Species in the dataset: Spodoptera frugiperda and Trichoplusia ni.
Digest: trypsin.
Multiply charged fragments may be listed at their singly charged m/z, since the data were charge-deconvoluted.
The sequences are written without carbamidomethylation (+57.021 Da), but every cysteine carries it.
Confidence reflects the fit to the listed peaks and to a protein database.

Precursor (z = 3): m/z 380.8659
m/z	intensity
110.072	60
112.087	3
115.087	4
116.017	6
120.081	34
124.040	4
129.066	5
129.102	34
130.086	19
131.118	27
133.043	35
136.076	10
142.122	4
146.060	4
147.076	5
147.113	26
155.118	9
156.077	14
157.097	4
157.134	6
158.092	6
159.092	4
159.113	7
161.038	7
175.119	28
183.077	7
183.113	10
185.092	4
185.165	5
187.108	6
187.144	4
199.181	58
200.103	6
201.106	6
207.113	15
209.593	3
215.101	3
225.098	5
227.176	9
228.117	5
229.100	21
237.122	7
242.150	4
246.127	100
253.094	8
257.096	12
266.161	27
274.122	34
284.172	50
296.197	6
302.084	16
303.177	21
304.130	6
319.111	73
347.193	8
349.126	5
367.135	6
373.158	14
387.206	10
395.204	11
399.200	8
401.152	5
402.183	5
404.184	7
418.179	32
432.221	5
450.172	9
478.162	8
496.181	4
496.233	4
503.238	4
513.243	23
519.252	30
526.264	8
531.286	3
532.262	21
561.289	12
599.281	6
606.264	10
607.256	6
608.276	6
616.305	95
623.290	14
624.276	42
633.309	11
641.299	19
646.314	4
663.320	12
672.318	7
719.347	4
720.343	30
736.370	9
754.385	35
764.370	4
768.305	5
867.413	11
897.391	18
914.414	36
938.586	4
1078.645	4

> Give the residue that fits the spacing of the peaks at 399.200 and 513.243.
A gap of 114.043 fits asparagine (N), residue mass 114.043.

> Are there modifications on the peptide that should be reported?
No, there is none to report.

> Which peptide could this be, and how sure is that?
IICLQNDHK [almost certain, 99%]

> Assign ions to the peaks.
110.07 [imm. H], 129.10 [y1-18], 130.09 [y1-17], 133.04 [imm. C(cam)], 147.11 [y1], 199.18 [a2], 200.10 [y3(2+)], 227.18 [b2], 266.16 [y2-18], 284.17 [y2], 367.14 [int(NDH)], 387.21 [b3], 399.20 [y3], 402.18 [int(CLQ)], 513.24 [y4], 623.29 [y5-18], 624.28 [y5-17], 641.30 [y5], 736.37 [y6-18], 754.39 [y6], 897.39 [y7-17], 914.41 [y7]